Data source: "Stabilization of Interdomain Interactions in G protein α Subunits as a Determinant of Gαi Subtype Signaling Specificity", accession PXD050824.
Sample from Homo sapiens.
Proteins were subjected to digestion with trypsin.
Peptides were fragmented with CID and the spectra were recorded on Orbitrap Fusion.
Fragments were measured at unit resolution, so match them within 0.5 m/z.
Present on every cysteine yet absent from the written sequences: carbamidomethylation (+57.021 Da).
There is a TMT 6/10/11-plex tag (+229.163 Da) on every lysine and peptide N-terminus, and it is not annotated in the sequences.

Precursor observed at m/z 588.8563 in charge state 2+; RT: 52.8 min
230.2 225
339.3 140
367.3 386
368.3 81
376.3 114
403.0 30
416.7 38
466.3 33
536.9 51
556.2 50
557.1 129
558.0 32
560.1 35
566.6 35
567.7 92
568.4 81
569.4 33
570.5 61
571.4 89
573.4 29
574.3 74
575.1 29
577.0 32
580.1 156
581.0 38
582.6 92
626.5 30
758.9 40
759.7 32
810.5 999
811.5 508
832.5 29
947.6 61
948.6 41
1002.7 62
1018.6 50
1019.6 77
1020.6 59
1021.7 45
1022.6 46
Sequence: HPSPAIVAR, probability 95%
Modified residues: only the fixed ones; Chemical formula: C50[13C]4H90N15[15N]O13; Monoisotopic mass: 1175.6978 Da; Error: +0.2 ppm; Intensity explained: 56%; Bond coverage: 4 of 8; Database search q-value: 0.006; Source protein: Neurofibromin (NF1, P21359); Protein's organism: Homo sapiens; Order not fixed by the main ion series: P2-S3, P4-I6, V7-A8
Fragment ions: 810.5 [y8+], 811.5 [y8+ iso1], 367.3 [b1+], 580.1 [precursor-H2O++], 339.3 [a1+], 368.3 [b1+ iso1], 1002.7 [b8+], 626.5 [y6+], 832.5 [b6+]